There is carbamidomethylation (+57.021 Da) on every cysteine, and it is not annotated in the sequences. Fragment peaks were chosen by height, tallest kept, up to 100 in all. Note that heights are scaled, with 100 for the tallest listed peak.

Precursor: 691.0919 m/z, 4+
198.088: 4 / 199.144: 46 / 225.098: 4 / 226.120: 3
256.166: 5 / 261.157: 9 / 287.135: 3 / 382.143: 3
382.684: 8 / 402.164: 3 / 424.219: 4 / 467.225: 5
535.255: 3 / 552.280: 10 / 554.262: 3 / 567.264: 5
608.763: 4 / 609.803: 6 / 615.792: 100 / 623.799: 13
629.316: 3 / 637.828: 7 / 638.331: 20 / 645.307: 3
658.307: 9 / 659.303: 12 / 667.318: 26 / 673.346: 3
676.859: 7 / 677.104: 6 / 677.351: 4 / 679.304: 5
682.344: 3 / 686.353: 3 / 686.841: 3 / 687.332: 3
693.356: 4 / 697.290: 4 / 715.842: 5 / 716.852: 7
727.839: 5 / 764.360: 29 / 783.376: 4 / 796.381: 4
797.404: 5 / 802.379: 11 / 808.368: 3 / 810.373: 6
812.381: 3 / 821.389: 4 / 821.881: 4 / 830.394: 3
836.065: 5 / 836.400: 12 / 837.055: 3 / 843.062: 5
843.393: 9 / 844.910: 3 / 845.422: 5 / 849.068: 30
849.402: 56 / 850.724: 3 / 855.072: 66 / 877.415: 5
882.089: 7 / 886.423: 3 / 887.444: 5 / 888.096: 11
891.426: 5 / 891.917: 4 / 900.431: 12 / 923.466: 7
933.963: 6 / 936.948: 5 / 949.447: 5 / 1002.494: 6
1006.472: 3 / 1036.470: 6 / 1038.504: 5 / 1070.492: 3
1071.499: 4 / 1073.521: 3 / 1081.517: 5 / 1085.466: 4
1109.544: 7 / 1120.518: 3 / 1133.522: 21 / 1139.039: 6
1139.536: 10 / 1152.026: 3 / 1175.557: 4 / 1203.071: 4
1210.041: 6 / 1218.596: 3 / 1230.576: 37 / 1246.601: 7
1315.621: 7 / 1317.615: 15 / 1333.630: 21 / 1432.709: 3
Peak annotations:
y(2): 261.157
y(3): 424.219
y(4): 552.280
y(6): 764.360
y(6)²⁺: 382.684
y(8): 949.447
y(9): 1036.470
y(10): 1133.522
y(10)²⁺: 567.264
y(11): 1230.576
y(11)²⁺: 615.792
y(12): 1317.615
y(12)²⁺: 659.303
y(13)²⁺: 727.839
y(15)²⁺: 877.415
y(16)²⁺: 933.963
y(17)²⁺: 1002.494
y(19)²⁺: 1081.517
y(20)²⁺: 1139.039
y(21)³⁺: 783.376
y(22)²⁺: 1203.071
y(22)³⁺: 802.379
y(23)³⁺: 836.065
y(24)³⁺: 855.072
y(25)³⁺: 888.096
b(2): 199.144
b(3): 256.166
b(8): 687.332
y(4)-NH3: 535.255
internal-HS: 225.098
internal-QP: 226.120
internal-GTGA: 287.135
internal-PPSGQ: 467.225
y(23)³⁺ M+1: 836.400
y(20)²⁺ M+1: 1139.536
Leading candidate: VVGTGADSAHLLWHSPPSGQPDQYNK, 99%
Formula: C122H181N35O39 | Error: +4.7 ppm | Bond coverage: 21 of 25 | Protein: Fibronectin type-III domain-containing protein (WBGene00107389, A0A8R1UDF7) | Location: 1372-1397 | Precursor neutral mass: 2760.338 Da | Order not fixed by the main ion series: L12-W13, G19-Q20, P21-D22, N25-K26

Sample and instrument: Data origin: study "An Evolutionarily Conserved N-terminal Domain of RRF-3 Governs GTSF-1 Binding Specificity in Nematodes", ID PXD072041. The study covers Caenorhabditis briggsae and Pristionchus pacificus. The sample: material: whole animals (gravid adults); genotype: wild type; treatment: IgG control (rabbit IgG); time: adult; extract: immunoprecipitation. The digestion used trypsin. Instrument used: Q Exactive Plus. Fragmentation used: HCD.